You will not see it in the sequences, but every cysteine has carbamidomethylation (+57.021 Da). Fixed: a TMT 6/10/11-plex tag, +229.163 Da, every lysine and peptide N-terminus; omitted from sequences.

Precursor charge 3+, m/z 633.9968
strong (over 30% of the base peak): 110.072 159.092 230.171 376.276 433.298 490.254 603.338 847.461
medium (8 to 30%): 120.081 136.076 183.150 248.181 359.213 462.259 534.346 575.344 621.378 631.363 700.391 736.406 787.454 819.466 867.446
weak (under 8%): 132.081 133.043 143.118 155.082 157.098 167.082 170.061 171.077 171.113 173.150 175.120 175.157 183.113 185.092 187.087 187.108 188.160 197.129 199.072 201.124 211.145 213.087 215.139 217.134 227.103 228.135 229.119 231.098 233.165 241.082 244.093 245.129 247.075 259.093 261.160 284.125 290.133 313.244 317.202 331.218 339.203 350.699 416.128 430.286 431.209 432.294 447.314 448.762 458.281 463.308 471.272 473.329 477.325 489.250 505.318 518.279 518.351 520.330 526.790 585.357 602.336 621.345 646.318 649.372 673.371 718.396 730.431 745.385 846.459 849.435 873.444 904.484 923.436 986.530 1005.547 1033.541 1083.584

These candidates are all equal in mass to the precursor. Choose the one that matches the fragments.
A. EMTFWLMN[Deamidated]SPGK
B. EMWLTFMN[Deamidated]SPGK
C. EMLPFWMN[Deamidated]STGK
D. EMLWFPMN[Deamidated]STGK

It is C, EMLPFWMN[Deamidated]STGK.

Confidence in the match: firm
Peak annotations: 120.081 [immonium F] | 159.092 [immonium W] | 183.150 [LP-CO internal] | 211.145 [LP internal] | 217.134 [ML-CO internal] | 230.171 [cleaved tag] | 245.129 [ML internal] | 247.075 [MN[Deamidated] internal] | 331.218 [a1] | 359.213 [b1] | 376.276 [y1] | 431.209 [PFW internal] | 433.298 [y2] | 462.259 [a2] | 489.250 [MLPF internal] | 490.254 [b2] | 534.346 [y3] | 575.344 [a3] | 603.338 [b3] | 621.378 [y4] | 700.391 [b4] | 718.396 [y5-H2O] | 736.406 [y5] | 819.466 [a5] | 847.461 [b5] | 849.435 [y6-H2O] | 867.446 [y6] | 1005.547 [a6] | 1033.541 [b6]